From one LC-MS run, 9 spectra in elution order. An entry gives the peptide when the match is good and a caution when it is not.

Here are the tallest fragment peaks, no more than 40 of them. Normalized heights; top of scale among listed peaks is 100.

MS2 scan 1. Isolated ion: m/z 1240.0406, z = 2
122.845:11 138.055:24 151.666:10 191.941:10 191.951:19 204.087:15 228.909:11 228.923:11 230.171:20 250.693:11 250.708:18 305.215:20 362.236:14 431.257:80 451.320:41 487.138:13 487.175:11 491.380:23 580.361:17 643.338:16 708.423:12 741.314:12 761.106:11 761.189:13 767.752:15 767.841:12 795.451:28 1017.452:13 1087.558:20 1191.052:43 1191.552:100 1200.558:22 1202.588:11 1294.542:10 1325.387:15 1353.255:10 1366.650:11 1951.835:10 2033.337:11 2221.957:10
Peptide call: [TMTpro]-GS[Phospho]PDEEDYDYESQEK[TMTpro] 99%
Modifications: a TMTpro tag on the N-terminus, phosphorylation on S2 and a TMTpro tag on K15
Elemental formula: C90[13C]14H154N19[15N]4O44P
Backbone bonds with an ion: 8 of 14
Species: Mus musculus
Explained peaks: y1 = 451.320, y2 = 580.361, y3 = 708.423, y4 = 795.451, y6 = 1087.558, y7 = 1202.588, b1 = 362.236, b4 = 741.314, b2-H3PO4 = 431.257, b4-H3PO4 = 643.338, b9-H3PO4 = 1294.542, p-H3PO4(2+) = 1191.052, cleaved tag = 305.215, p-H3PO4(2+) 13C = 1191.552

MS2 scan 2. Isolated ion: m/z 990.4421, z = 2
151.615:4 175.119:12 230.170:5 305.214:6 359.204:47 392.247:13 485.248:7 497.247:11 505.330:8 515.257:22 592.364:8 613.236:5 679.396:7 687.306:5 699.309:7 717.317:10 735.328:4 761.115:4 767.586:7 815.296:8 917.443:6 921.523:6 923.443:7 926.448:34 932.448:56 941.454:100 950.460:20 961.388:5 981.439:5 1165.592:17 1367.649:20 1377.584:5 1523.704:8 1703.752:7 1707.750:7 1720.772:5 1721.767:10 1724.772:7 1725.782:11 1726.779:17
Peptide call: [TMTpro]-SLSSLEEDSDSS[Phospho]PSR 95%
Modifications: a TMTpro tag on the N-terminus and phosphorylation on S12
Elemental formula: C70[13C]7H128N19[15N]2O37P
Backbone bonds with an ion: 9 of 14
Species: Mus musculus
Explained peaks: y1 = 175.119, y3 = 359.204, y5 = 613.236, y7 = 815.296, b1 = 392.247, b2 = 505.330, b3 = 592.364, b4 = 679.396, b6 = 921.523, b8 = 1165.592, b10 = 1367.649, y5-H3PO4 = 515.257, y7-H3PO4 = 717.317, y9-H3PO4 = 961.388, y13-H3PO4 = 1377.584, b12-H3PO4 = 1523.704, p-H3PO4(2+) = 941.454, p-H2O(2+) = 981.439, cleaved tag = 305.214

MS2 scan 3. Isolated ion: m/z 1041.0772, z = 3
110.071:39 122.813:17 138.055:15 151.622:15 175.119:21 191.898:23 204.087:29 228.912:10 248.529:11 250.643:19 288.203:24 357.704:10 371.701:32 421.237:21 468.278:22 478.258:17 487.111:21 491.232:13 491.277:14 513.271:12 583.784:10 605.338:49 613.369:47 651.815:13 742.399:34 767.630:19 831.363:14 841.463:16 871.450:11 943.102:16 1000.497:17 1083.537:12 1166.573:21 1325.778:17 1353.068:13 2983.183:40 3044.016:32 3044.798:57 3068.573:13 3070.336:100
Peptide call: [TMTpro]-YHHVNS[Phospho]YDEDDT[Phospho]T[Phospho]EEEPVEIR 99%
Modifications: a TMTpro tag on the N-terminus, phosphorylation on S6, phosphorylation on T12 and phosphorylation on T13
Elemental formula: C117[13C]7H185N30[15N]2O56P3
Backbone bonds with an ion: 10 of 20
Species: Mus musculus
Explained peaks: y1 = 175.119, y2 = 288.203, y5 = 613.369, y7 = 871.450, y8 = 1000.497, b1 = 468.278, b2 = 605.338, b3 = 742.399, b3(2+) = 371.701, b4 = 841.463, b4(2+) = 421.237, b5(2+) = 478.258, y9-H3PO4 = 1083.537, b8-H3PO4(2+) = 651.815, b11-H3PO4(2+) = 831.363, H immonium = 110.071

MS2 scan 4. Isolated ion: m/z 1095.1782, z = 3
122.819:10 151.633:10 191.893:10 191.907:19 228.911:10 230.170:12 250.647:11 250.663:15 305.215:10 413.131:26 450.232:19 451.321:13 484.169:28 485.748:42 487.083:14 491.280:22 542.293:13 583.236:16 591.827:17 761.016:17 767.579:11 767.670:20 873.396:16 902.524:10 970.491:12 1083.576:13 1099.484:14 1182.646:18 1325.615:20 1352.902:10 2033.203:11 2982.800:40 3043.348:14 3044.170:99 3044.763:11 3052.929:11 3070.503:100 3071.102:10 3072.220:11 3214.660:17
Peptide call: [TMTpro]-EHAQEAIVWQQPPPTS[Phospho]PEPLEDEDR picked at isotope +1 80% / [TMTpro]-EHAQEAIVWQQPPPT[Phospho]SPEPLEDEDR picked at isotope +1 5%
Too few site-determining ions to place the modification firmly.
Explained peaks for the leading candidate: y7 = 873.396, y9 = 1099.484, b5(2+) = 450.232, b6 = 970.491, b6(2+) = 485.748, b7 = 1083.576, b7(2+) = 542.293, b8 = 1182.646, b8(2+) = 591.827, cleaved tag = 305.215

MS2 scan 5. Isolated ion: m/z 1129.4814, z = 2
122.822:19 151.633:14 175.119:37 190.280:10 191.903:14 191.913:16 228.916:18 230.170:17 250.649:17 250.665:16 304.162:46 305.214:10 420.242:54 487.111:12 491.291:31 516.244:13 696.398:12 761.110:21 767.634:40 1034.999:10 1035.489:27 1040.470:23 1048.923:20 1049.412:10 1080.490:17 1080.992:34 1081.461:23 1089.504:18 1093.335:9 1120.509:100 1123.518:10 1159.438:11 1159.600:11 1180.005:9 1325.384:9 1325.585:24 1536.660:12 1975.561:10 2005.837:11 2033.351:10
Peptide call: [TMTpro]-DIYC[Carbamidomethyl]S[Phospho]DPALYC[Carbamidomethyl]PDER 90%
Modifications: a TMTpro tag on the N-terminus, carbamidomethylation on C4, phosphorylation on S5 and carbamidomethylation on C11
Elemental formula: C87[13C]7H142N21[15N]2O35PS2
Backbone bonds with an ion: 5 of 14
Species: Mus musculus
Explained peaks: y1 = 175.119, y2 = 304.162, y4 = 516.244, y9 = 1120.509, b1 = 420.242, b6-H3PO4 = 1040.470, p-H3PO4(2+) = 1080.490, cleaved tag = 305.214, p-H3PO4(2+) 13C = 1080.992

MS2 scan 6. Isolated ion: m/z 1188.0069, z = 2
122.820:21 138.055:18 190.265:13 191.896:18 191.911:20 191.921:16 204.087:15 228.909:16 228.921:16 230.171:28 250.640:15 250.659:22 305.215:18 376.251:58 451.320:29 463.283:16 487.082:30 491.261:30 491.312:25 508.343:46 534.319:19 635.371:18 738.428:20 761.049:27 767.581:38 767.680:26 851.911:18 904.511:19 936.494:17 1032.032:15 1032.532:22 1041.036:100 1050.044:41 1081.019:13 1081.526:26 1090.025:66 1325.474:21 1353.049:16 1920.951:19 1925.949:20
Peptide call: [TMTpro]-ASATS[Phospho]LSGS[Phospho]DS[Phospho]ETEGK[TMTpro] 60% / [TMTpro]-ASATSLS[Phospho]GS[Phospho]DS[Phospho]ETEGK[TMTpro] 20% / [TMTpro]-ASATS[Phospho]LS[Phospho]GSDS[Phospho]ETEGK[TMTpro] 15%
Too few site-determining ions to place the modification firmly.
Explained peaks for the leading candidate: y1 = 451.320, y2 = 508.343, y4 = 738.428, b1 = 376.251, b2 = 463.283, b3 = 534.319, b4 = 635.371, y2-NH3 = 491.312, y6-H3PO4 = 936.494, b7-H3PO4 = 904.511, cleaved tag = 305.215

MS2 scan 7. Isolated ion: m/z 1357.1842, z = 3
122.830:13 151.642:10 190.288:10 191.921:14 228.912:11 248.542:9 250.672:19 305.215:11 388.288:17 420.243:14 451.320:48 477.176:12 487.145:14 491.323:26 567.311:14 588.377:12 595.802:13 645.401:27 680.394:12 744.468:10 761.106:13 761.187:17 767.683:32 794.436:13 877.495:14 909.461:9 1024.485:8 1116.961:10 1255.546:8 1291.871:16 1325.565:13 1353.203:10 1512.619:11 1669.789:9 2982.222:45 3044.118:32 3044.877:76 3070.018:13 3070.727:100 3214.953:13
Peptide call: [TMTpro]-DFINDDDDEEEGEEDEGS[Phospho]DS[Phospho]GDSEDDVGHK[TMTpro] picked at isotope +1 65% / [TMTpro]-DFINDDDDEEEGEEDEGS[Phospho]DSGDS[Phospho]EDDVGHK[TMTpro] picked at isotope +1 15% / [TMTpro]-DFINDDDDEEEGEEDEGSDS[Phospho]GDS[Phospho]EDDVGHK[TMTpro] picked at isotope +1 10%
Too few site-determining ions to place the modification firmly.
Species: Mus musculus
Explained peaks for the leading candidate: y1 = 451.320, y2 = 588.377, y3 = 645.401, y4 = 744.468, y8(2+) = 595.802, b1 = 420.243, b2 = 567.311, b3 = 680.394, b4 = 794.436, b5 = 909.461, b6 = 1024.485, b10 = 1512.619, cleaved tag = 305.215

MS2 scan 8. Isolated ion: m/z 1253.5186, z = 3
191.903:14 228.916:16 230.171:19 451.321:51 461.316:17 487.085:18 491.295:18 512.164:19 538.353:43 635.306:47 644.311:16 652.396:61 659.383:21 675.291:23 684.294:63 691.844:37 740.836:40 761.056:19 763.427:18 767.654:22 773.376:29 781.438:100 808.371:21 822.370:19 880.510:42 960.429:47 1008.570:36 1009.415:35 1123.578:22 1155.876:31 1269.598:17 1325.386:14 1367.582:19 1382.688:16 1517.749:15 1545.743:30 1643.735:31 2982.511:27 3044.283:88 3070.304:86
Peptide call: [TMTpro]-RES[Phospho]TGSYSDLYPDS[Phospho]DDS[Phospho]SEDQVENSK[TMTpro] 15% / [TMTpro]-RES[Phospho]TGSYSDLYPDS[Phospho]DDSS[Phospho]EDQVENSK[TMTpro] 15% / [TMTpro]-RES[Phospho]TGSYSDLYPDSDDS[Phospho]S[Phospho]EDQVENSK[TMTpro] 10% / [TMTpro]-RESTGS[Phospho]YSDLYPDS[Phospho]DDS[Phospho]SEDQVENSK[TMTpro] 10% / anything else 50%
Too few site-determining ions to place the modification firmly.
Explained peaks for the leading candidate: y1 = 451.321, y2 = 538.353, y3 = 652.396, y4 = 781.438, y5 = 880.510, y6 = 1008.570, b1 = 461.316, b9 = 1367.582, b9(2+) = 684.294, b10(2+) = 740.836, b11 = 1643.735, b11(2+) = 822.370, y4-H2O = 763.427, y15-H3PO4(2+) = 1009.415, b3-H3PO4 = 659.383, b9-H3PO4 = 1269.598, b9-H3PO4(2+) = 635.306, b9-H2O(2+) = 675.291, b10-H3PO4 = 1382.688, b10-H3PO4(2+) = 691.844, b11-H3PO4 = 1545.743, b11-H3PO4(2+) = 773.376

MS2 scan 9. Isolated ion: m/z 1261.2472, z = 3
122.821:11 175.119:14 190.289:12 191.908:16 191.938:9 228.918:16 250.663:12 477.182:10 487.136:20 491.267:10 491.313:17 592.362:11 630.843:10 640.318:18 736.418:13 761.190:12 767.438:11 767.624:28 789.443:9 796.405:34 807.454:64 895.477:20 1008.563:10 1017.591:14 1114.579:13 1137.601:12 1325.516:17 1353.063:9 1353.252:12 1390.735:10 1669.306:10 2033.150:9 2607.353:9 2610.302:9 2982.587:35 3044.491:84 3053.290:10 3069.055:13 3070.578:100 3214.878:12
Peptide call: [TMTpro]-TSVGSAPLNEEINIAS[Phospho]S[Phospho]DS[Phospho]EVEIVGVQEHAR 75% / anything else 25%
Explained peaks: y1 = 175.119, y5 = 640.318, y7 = 796.405, y8 = 895.477, y9 = 1008.563, y10 = 1137.601, b3 = 592.362, b5 = 736.418, b6 = 807.454, b8 = 1017.591, b6-H2O = 789.443

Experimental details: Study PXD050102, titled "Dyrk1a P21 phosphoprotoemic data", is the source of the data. The sample analysed here came from Mus musculus. The sample: material: whole brain; time: postnatal day 21; extract: phosphopeptide immunoaffinity enrichment. Protein digestion was performed with trypsin. Spectra were recorded on Orbitrap Fusion using HCD fragmentation.